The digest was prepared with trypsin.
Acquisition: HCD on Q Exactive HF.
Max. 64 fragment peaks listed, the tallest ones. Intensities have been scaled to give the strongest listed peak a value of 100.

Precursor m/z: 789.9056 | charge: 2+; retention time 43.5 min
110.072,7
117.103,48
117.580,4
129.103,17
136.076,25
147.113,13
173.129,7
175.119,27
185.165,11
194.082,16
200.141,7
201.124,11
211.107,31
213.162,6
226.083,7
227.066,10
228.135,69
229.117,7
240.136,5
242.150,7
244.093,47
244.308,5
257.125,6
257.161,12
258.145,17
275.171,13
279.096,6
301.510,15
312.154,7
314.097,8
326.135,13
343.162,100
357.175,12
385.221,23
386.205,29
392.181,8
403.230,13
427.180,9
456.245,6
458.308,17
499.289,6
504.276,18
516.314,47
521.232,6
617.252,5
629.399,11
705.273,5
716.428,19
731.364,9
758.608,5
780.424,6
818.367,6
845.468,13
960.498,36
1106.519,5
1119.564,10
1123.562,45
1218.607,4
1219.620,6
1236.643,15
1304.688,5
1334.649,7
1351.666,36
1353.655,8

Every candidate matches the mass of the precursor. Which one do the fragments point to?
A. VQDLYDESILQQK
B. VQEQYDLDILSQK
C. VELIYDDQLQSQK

Pick A, VQDLYDESILQQK.

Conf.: 0.99
Fragment ions:
y1: 147.11
y2: 275.17
y3: 403.23
y4: 516.31
y5: 629.40
y6: 716.43
y7: 845.47
y8: 960.50
y9: 1123.56
y10: 1236.64
y11: 1351.67
b2: 228.14
b3: 343.16
b4: 456.25
y1-H2O: 129.10
y2-H2O: 257.16
y2-NH3: 258.15
y3-H2O: 385.22
y3-NH3: 386.21
y4-NH3: 499.29
y10-NH3: 1219.62
y11-NH3: 1334.65
y12-H2O(2+): 731.36
b2-NH3: 211.11
b3-NH3: 326.14
a2: 200.14
internal SI-CO: 173.13
internal SI: 201.12
internal DL: 229.12
internal LQ: 242.15
internal QD: 244.09
internal QQ: 257.13
internal YD: 279.10
internal QDL: 357.18
internal DLY: 392.18
immonium Y: 136.08